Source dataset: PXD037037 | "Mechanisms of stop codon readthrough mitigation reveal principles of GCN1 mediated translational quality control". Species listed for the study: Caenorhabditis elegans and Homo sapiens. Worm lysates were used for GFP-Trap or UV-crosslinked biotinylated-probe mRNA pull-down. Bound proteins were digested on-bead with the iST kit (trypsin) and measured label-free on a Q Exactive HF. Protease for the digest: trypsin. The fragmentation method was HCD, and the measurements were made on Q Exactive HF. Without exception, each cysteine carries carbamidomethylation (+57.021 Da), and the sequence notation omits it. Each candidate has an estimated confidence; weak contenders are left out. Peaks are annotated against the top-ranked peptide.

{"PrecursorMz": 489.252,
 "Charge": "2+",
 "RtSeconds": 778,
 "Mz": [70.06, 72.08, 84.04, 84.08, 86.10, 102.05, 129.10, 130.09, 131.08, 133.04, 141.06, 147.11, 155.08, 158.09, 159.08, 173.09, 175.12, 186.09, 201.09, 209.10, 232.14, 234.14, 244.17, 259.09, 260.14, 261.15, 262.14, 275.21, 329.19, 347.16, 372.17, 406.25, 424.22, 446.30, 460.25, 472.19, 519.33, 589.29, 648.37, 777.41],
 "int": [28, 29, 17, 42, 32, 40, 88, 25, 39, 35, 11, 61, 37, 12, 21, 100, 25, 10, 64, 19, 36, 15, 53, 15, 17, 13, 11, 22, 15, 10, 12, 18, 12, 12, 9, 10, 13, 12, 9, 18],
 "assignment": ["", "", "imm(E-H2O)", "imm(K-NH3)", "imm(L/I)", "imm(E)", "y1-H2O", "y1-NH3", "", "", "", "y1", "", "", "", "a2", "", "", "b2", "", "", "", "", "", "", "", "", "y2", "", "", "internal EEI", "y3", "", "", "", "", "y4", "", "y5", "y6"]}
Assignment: AEEEIMKK (high, 85%)
Modifications: none; Elemental formula: C41H72N10O15S; Calculated monoisotopic mass: 976.4899 Da; Explained intensity: 53%; Neutral mass: 976.489 Da